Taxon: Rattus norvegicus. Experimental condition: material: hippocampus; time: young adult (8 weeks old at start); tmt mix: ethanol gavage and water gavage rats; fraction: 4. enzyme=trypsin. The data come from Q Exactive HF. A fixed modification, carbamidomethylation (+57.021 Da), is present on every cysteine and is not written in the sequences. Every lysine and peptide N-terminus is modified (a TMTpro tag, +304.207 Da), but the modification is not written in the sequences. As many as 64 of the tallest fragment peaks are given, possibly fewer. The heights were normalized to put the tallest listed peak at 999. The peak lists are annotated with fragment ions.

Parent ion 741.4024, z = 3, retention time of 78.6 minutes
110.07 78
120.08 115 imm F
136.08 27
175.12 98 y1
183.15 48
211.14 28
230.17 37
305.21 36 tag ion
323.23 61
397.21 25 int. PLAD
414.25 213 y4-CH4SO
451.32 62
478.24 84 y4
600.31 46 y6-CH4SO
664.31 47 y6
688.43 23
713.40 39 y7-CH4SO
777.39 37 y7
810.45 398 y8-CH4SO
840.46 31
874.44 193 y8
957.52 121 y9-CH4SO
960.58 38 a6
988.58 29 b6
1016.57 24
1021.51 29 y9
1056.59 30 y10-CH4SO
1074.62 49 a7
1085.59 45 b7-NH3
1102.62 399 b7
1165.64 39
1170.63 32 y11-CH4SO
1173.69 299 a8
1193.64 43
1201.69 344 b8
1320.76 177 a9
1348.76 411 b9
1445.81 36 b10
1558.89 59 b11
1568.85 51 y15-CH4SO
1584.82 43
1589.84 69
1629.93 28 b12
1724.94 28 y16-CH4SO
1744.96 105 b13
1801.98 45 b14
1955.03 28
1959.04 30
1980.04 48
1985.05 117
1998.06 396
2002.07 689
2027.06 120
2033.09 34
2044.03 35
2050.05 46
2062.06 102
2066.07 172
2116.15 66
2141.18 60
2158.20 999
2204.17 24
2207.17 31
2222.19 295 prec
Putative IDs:
1. ERPTSLNVFPLADGM(ox)VR (confidence 99%)
Modifications: oxidation on M15 | Calculated monoisotopic mass: 2221.1850 Da | Cleavages seen: 10 of 16 | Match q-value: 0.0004 | Protein match: C-Jun-amino-terminal kinase-interacting protein 3 (Mapk8ip3, E9PSK7) | Residues: 204-220 | Precursor neutral mass: 2221.185 Da